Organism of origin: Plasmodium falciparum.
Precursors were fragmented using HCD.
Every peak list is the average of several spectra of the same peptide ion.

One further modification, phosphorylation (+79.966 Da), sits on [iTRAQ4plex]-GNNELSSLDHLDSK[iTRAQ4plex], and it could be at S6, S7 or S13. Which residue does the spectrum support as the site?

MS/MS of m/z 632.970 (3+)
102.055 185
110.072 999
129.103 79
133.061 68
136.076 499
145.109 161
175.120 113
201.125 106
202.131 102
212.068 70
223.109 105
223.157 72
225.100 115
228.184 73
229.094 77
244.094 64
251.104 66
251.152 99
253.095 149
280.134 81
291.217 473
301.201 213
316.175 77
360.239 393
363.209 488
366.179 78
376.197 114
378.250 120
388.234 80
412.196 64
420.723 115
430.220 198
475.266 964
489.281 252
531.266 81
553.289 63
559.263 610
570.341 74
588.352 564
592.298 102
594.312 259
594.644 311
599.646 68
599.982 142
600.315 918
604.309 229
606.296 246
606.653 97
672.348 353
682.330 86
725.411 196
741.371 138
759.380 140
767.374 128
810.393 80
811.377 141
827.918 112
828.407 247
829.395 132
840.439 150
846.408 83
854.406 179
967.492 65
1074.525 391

So it is S13: [iTRAQ4plex]-GNNELSSLDHLDS[Phospho]K[iTRAQ4plex]. S13 accounts for b10++ at 606.296, b7 at 846.408 and b9 at 1074.525, which S7 cannot do. Ion(s) b10++ at 606.296, b6 at 759.380 and b9 at 1074.525: match for S13, no match for S6.

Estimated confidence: 99%
Annotated peaks:
291.217,y1 +K[iTRAQ4plex]
412.196,y5++
202.131,b1 +[iTRAQ4plex]-G
316.175,b2 +N
430.220,b3 +N
559.263,b4 +E
672.348,b5 +L
759.380,b6 +S
846.408,b7 +S
1074.525,b9 +LD
606.296,b10++ +H
360.239,y2-H3PO4
475.266,y3-H3PO4
588.352,y4-H3PO4
725.411,y5-H3PO4
363.209,y5-H3PO4++
840.439,y6-H3PO4
420.723,y6-H3PO4++
741.371,b6-H2O
828.407,b7-H2O
531.266,a4
600.315,prec-H3PO4+++
201.125,internal LS
223.157,internal HL-CO
225.100,internal DH-CO
229.094,internal NN
244.094,internal NE
251.152,internal HL
253.095,internal DH
366.179,internal LDH
102.055,imm(E)
110.072,imm(H)
145.109,tag ion